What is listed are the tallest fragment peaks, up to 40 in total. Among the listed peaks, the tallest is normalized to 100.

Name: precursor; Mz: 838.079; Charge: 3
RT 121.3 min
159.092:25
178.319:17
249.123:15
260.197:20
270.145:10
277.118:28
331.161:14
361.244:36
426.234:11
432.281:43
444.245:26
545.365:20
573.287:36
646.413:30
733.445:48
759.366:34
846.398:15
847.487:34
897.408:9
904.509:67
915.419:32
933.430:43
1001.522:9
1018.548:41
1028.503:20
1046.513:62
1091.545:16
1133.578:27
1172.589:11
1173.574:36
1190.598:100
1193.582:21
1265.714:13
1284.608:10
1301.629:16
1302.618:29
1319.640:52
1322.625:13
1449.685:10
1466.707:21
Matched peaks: y12 = 1190.598, y9 = 904.509, b9 = 1046.513, y13 = 1319.640, y7 = 733.445, b8 = 933.430, y4 = 432.281, y10 = 1018.548, y3 = 361.244, b5 = 573.287, y12-NH3 = 1173.574, b6 = 759.366, y8 = 847.487, b8-H2O = 915.419, y6 = 646.413, y13-NH3 = 1302.618, int. FE = 277.118, y11 = 1133.578, b4 = 444.245, immonium W = 159.092, y14 = 1466.707, b10 = 1193.582, b9-H2O = 1028.503, y2 = 260.197, y5 = 545.365, y13-H2O = 1301.629, y20²⁺ = 1091.545, b7 = 846.398, int. FE-CO = 249.123, b3 = 331.161, b11 = 1322.625, b4-H2O = 426.234, y12-H2O = 1172.589, y14-NH3 = 1449.685, y10-NH3 = 1001.522
Suggested sequence: SDKIEWSSLFEGDNGNSTLATIK
Probability: 99%
Modifications: none
Cleavages seen: 19 of 22
Measured neutral mass: 2511.215 Da
Order taken from the database: S1-K3, I22-K23

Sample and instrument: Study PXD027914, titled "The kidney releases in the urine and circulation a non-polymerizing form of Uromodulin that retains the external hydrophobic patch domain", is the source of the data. Sample conditions: organism: Homo sapiens; method: Orbitrap Fusion Lumos, trypsin digest, EThcD. Protein digestion was performed with trypsin. The fragmentation method was HCD.